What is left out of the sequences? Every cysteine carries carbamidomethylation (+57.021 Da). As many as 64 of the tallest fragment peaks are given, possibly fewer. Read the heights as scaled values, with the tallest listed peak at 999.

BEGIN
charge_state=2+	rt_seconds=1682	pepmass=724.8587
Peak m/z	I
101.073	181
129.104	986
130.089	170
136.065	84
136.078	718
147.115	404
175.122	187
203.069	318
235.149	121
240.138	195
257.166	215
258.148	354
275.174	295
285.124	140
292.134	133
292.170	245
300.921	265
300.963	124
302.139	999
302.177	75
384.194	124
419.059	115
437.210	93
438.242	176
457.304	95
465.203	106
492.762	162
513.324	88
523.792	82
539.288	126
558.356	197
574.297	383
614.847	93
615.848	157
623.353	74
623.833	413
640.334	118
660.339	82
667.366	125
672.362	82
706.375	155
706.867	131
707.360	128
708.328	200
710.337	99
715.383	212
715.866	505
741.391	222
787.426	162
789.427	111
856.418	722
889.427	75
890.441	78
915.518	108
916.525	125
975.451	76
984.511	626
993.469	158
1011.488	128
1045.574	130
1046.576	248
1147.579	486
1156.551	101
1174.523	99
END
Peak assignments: 147.12 is y1 +K | 275.17 is y2 +Q | 438.24 is y3 +Y | 539.29 is y4 +T | 640.33 is y5 +T | 741.39 is y6 +T | 856.42 is y7 +D | 984.51 is y8 +K | 492.76 is y8²⁺ | 1147.58 is y9 +Y | 574.30 is y9²⁺ | 623.83 is y10²⁺ +V | 203.07 is b2 +SD | 302.14 is b3 +V | 465.20 is b4 +Y | 708.33 is b6 +KD | 1011.49 is b9 +TTT | 129.10 is y1-H2O | 130.09 is y1-NH3 | 257.17 is y2-H2O | 258.15 is y2-NH3 | 993.47 is b9-H2O | 437.21 is a4 | 292.13 is internal YQ | 292.17 is internal YK | 101.07 is imm. Q | 136.08 is imm. Y
Best hit: SDVYKDTTTYQK
Certainty: confident
Alternative assignments: none found
Modifications: none
Calculated monoisotopic mass: 1447.6831 Da
Share of listed intensity explained: 64%
Bonds covered: 10 of 11
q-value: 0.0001
Order not shown by the fragments: S1-D2

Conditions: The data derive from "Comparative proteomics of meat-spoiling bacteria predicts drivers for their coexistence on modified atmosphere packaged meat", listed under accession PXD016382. Proteins were cut into peptides with trypsin. Instrument used: Q Exactive HF-X. Fragmentation used: HCD.